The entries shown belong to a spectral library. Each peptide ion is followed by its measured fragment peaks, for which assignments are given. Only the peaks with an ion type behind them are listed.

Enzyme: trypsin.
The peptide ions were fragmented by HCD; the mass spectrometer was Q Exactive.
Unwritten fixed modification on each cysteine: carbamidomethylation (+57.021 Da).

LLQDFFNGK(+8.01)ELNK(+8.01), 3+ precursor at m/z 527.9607
965.5276|3 = y8
818.4602|6 = y7
801.4410|3 = y7-NH3
704.4243|9 = y6
669.8401|7 = y11-NH3++
669.3411|3 = y11-H2O++
556.8065|3 = y9++
511.2964|6 = y4
391.1611|10 = int QDF
382.2544|6 = y3
357.1785|3 = int LQD
352.7163|6 = y6++
269.1704|12 = y2
263.1031|7 = int DF
252.1429|3 = y2-NH3
244.0940|16 = int QD
242.1503|10 = int LQ
235.1082|18 = int DF-CO
227.1758|15 = b2
216.0984|3 = int QD-CO
199.1808|66 = a2
155.1275|14 = y1
137.1168|30 = y1-H2O
120.0813|100 = immonium F
102.0557|8 = immonium E
101.0717|16 = immonium Q
Reliability: firm, 99%